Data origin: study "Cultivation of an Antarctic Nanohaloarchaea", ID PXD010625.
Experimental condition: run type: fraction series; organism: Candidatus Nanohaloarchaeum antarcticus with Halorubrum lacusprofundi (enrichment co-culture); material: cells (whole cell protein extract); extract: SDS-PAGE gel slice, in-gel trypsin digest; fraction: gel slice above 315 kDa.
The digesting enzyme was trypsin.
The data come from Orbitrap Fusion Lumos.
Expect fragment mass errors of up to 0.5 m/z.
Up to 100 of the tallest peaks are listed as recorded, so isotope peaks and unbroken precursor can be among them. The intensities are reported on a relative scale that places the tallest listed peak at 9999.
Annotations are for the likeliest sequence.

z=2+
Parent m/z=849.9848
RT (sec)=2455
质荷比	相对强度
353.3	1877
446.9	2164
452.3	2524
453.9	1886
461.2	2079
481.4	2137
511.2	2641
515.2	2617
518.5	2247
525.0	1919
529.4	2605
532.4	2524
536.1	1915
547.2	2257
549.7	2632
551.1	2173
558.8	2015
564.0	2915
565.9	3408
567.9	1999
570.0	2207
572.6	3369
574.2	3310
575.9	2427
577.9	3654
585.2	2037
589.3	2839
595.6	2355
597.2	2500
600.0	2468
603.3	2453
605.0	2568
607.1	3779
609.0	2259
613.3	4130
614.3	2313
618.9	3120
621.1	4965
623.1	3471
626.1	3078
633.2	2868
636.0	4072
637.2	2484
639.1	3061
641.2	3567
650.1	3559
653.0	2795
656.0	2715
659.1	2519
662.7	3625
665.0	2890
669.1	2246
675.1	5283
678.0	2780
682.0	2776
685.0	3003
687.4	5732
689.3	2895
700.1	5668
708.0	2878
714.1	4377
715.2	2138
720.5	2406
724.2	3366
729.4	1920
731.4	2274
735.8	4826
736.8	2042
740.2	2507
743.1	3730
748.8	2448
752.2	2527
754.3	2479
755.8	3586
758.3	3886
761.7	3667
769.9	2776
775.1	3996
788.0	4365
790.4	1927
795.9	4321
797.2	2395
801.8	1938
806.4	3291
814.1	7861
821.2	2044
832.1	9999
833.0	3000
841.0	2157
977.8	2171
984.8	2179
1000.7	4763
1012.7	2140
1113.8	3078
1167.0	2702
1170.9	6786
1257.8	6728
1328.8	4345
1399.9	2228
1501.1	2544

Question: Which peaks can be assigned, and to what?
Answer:
- y5+, 461.2
- y6+, 574.2
- y7+, 687.4
- y8+, 758.3
- y10+, 1000.7
- y11+, 1113.8
- y12+, 1170.9
- y13+, 1257.8
- y14+, 1328.8
- y14++, 665.0
- y15+, 1399.9
- y16+, 1501.1
- b6+, 529.4
- b11+, 1012.7
- b4-H2O+, 353.3
- p-H2O++, 841.0

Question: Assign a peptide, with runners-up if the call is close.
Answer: VVTAASGIEIALLDAAGK
Chance of being right: 99%

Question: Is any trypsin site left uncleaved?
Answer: Missed cleavages: none.

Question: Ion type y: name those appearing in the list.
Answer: y5, y6, y7, y8, y10, y11, y12, y13, y14, y15 and y16.